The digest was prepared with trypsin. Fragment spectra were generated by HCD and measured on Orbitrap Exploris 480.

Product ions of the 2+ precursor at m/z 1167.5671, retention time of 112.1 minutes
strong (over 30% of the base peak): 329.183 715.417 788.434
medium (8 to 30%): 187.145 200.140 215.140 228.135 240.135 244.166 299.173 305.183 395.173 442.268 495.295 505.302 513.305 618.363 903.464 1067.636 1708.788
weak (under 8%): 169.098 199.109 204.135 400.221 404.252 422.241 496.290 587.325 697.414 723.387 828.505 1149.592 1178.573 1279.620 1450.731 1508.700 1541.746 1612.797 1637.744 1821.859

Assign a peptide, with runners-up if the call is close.
TINIAIAEDEDFVDPWTVTGK
Match confidence: high
Competing matches: none

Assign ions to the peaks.
204.135 = y2+, 305.183 = y3+, 404.252 = y4+, 505.302 = y5+, 788.434 = y7+, 903.464 = y8+, 1149.592 = y10+, 1508.700 = y13+, 1637.744 = y14+, 1708.788 = y15+, 1821.859 = y16+, 215.140 = b2+, 329.183 = b3+, 442.268 = b4+, 513.305 = b5+, 495.295 = b5-H2O+, 187.145 = a2+, 200.140 = int. IN-CO, 228.135 = int. IN, 299.173 = int. NIA

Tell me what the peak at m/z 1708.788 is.
Assignment for m/z 1708.788: y15+, i.e. the last 15 residues (AEDEDFVDPWTVTGK), charge 1+.

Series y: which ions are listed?
y2, y3, y4, y5, y7, y8, y10, y13, y14, y15 and y16.